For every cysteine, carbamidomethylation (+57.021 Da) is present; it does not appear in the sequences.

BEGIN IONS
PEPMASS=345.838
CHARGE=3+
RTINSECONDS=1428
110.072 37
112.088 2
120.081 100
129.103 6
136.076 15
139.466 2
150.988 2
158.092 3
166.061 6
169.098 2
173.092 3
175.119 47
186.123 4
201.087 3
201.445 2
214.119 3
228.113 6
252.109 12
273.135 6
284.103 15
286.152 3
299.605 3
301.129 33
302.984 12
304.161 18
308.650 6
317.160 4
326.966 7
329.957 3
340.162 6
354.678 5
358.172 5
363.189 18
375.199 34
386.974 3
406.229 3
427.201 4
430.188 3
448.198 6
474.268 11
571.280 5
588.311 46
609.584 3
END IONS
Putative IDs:
- FYHNVAER, 99%
Molecular formula: C47H66N14O13
Backbone bonds with an ion: 6 of 7
Organism: Homo sapiens
Measured neutral mass: 1034.492 Da
Peak labels:
175.12 → y1
304.16 → y2
375.20 → y3
474.27 → y4
588.31 → y5
363.19 → y6 2+
448.20 → b3
158.09 → y1-NH3
286.15 → y2-H2O
358.17 → y3-NH3
571.28 → y5-NH3
354.68 → y6-NH3 2+
430.19 → b3-H2O
340.16 → p-NH3 3+
173.09 → internal AE-CO
186.12 → internal NV-CO
201.09 → internal AE
214.12 → internal NV
252.11 → internal HN
273.14 → internal YH-CO
301.13 → internal YH
110.07 → Imm-H
112.09 → Imm-R-NH3
120.08 → Imm-F
136.08 → Imm-Y

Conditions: The biological source of the sample is Homo sapiens. Tandem mass spectra were obtained by HCD.